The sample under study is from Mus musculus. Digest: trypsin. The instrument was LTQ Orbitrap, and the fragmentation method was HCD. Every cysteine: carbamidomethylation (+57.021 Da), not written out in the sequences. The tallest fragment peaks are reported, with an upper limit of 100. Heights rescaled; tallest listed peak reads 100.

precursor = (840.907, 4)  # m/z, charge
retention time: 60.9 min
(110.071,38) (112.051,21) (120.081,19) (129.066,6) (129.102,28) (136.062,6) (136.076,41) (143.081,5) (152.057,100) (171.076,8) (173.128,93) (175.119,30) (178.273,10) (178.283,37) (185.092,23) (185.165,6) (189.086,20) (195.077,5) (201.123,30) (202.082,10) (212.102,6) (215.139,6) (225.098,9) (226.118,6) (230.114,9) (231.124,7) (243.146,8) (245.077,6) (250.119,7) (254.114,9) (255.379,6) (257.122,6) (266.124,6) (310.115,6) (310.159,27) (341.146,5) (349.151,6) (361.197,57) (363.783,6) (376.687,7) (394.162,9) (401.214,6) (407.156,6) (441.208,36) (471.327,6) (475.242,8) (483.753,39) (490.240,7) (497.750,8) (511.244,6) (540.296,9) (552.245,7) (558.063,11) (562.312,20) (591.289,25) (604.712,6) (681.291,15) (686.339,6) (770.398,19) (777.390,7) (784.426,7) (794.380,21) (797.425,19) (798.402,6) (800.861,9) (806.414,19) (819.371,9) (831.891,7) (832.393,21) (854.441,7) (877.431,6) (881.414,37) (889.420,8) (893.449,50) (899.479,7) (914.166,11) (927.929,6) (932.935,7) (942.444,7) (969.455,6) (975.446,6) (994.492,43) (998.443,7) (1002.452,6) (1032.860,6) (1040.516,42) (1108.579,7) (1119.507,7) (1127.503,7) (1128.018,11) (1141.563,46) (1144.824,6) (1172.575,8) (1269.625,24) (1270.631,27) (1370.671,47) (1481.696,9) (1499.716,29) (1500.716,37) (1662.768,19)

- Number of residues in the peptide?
  Residue count: 29.

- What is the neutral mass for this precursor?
  3359.599 Da, which is the difference m/z − 1.00728 multiplied by 4.

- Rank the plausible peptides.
  TVNKHGDEIITSTTSNYETQTFSSKTEWR - confident

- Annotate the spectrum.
  173.128 [a2], 361.197 [y2], 893.449 [y7], 1370.671 [y11], 1141.563 [y9], 994.492 [b9], 1040.516 [y8], 136.076 [Imm-Y], 110.071 [Imm-H], 881.414 [b8], 1500.716 [b27(2+)], 441.208 [b8(2+)], 201.123 [b2], 175.119 [y1], 1499.716 [y12], 1270.631 [y10 M+1], 591.289 [y4], 1269.625 [y10], 189.086 [TS internal], 562.312 [b5-H2O], 1662.768 [y13], 120.081 [Imm-F], 806.414 [y6], 202.082 [SN internal], 230.114 [TQ internal], 394.162 [YET internal], 1481.696 [y12-H2O], 243.146 [NK internal], 497.750 [b9(2+)], 171.076 [TS-H2O internal], 490.240 [y3], 376.687 [b7(2+)], 831.891 [y13(2+)], 215.139 [IT internal], 245.077 [DE internal], 310.115 [HGD internal], 212.102 [TQ-H2O internal], 407.156 [NYE internal]

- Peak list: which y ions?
  y1, y2, y3, y4, y6, y7, y8, y9, y10, y11, y12 and y13.

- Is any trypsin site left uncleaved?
  Cleavage did not occur after K4 and K25; the total is 2.